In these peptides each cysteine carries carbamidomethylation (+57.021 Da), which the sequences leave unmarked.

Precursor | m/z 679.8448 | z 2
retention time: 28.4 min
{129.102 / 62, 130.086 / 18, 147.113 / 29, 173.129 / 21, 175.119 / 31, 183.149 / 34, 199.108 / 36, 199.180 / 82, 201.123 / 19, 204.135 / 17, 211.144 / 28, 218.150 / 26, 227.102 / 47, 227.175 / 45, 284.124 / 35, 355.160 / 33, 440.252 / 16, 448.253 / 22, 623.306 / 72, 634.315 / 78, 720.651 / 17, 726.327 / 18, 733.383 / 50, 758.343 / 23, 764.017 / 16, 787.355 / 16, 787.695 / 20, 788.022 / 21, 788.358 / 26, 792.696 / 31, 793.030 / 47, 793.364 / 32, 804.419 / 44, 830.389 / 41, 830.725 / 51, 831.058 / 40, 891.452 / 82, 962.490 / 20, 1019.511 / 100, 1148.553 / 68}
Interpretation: LPEGASAVGESSVR
Estimated confidence: 90%
Alternatives: none close
Modified residues: none
Chemical formula: C56H95N17O22
Calculated mass: 1357.6838 Da
Bonds covered: 10 of 13
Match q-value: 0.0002
Protein match: Charged multivesicular body protein 1A (CHMP1A, A0A9L0TP85)
Species: Equus caballus
Measured neutral mass: 1357.675 Da
Order taken from the database: G9-E10, S11-V13
Explained peaks: 175.119 -> y1 | 183.149 -> a2 | 199.108 -> int PE-CO | 211.144 -> b2 | 227.102 -> int PE | 284.124 -> int PEG | 355.160 -> int PEGA | 448.253 -> y4 | 623.306 -> y13++ | 634.315 -> y6 | 733.383 -> y7 | 804.419 -> y8 | 891.452 -> y9 | 962.490 -> y10 | 1019.511 -> y11 | 1148.553 -> y12

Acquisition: The biological source of the sample is Equus caballus. The sample: material: embryo (conceptus). Proteolytic enzyme: trypsin. MS/MS on Q Exactive HF, fragmentation by HCD.